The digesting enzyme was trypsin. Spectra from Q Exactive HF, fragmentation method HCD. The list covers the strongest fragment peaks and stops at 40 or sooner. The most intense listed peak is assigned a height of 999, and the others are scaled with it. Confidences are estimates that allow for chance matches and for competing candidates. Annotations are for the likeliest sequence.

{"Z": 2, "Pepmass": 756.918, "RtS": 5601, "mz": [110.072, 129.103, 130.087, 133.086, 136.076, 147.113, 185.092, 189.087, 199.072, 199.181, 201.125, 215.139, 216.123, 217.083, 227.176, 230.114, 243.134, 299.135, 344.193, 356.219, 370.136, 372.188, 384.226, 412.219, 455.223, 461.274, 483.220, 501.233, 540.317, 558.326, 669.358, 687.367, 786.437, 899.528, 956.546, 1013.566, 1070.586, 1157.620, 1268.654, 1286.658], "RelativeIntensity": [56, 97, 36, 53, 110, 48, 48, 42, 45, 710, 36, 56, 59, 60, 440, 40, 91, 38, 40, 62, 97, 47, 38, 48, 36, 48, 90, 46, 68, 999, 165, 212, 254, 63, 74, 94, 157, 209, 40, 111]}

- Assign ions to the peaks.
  {"y1": 147.113, "y5": 461.274, "y6": 558.326, "y7": 687.367, "y8": 786.437, "y9": 899.528, "y10": 956.546, "y11": 1013.566, "y12": 1070.586, "y13": 1157.620, "y14": 1286.658, "b2": 227.176, "b3": 356.219, "y1-H2O": 129.103, "y1-NH3": 130.087, "y6-H2O": 540.317, "y7-H2O": 669.358, "y14-H2O": 1268.654, "a2": 199.181, "int Q[+0.9840]S-CO": 189.087, "int Q[+0.9840]S-H2O": 199.072, "int SL": 201.125, "int LQ[+0.9840]-CO": 215.139, "int Q[+0.9840]S": 217.083, "int LQ[+0.9840]": 243.134, "int PGGS": 299.135, "int PGGSL": 412.219}

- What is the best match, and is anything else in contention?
  LLQ[+0.9840]SGGGLVQ[+0.9840]PGGSLK
Certainty: 0.99
Other contenders: none